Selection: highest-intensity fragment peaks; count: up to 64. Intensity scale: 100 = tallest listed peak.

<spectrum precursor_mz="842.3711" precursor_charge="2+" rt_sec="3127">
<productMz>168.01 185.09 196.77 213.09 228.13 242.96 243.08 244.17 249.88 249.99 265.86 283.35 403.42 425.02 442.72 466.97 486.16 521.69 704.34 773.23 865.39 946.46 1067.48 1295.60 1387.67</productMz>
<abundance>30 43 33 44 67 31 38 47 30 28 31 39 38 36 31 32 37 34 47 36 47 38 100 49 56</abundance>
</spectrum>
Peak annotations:
244.17  y2 +PK
704.34  y6
1067.48  y9 +SEF
1295.60  y11 +DL
243.08  b2-H2O
486.16  b4-H2O
Ranking:
* EMQDLSEFC[+57.0215]GDKPK	probable, 90%
Error: -0.2 ppm | Share of listed intensity explained: 31% | Cleavages seen: 4 of 13 | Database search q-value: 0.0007 | Organism: Dicentrarchus labrax | Precursor neutral mass: 1682.728 Da

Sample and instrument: Derived from Dicentrarchus labrax. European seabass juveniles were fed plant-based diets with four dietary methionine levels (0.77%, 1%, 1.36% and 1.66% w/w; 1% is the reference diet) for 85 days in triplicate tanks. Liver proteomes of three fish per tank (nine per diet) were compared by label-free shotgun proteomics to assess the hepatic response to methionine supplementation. Sample conditions: material: liver; time: 85 days of feeding. The proteins were cleaved with trypsin. Data acquired on Q Exactive.